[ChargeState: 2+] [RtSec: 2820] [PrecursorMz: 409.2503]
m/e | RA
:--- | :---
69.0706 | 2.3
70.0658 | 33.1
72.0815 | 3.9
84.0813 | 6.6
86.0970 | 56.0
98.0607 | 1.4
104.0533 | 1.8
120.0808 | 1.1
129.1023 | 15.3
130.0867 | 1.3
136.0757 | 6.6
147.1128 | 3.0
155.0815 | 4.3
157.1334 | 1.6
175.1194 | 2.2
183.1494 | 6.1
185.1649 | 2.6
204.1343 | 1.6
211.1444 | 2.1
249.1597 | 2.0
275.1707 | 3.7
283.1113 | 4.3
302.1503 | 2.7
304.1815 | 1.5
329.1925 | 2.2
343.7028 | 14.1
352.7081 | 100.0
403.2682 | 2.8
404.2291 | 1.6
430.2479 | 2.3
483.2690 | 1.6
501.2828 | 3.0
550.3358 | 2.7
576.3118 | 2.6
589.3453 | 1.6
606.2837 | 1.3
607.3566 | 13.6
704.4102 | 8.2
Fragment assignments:
- 147.11: y_1
- 204.13: y_2
- 275.17: y_3
- 403.27: y_4
- 550.34: y_5
- 607.36: y_6
- 304.18: y_6++
- 704.41: y_7
- 352.71: y_7++
- 211.14: b_2
- 129.10: y_1-H2O
- 130.09: y_1-NH3
- 183.15: a_2
- 155.08: int. PG
- 302.15: int. PGF
- 404.23: int. GFKA
- 430.25: int. PGFK
- 501.28: int. PGFKA
- 70.07: imm(P)
- 84.08: imm(K-NH3)
- 86.10: imm(L/I)
- 120.08: imm(F)
Putative IDs: {"IPGFKAGK": "very strong, 99%"}
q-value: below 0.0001
Neutral mass: 816.486 Da

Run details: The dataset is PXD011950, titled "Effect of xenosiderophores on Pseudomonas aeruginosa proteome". organism=Pseudomonas aeruginosa PAO1. The sample: strain: PAO1; material: cell lysate; medium: iron-starvation medium. Cleaved with trypsin. Data acquired on Q Exactive.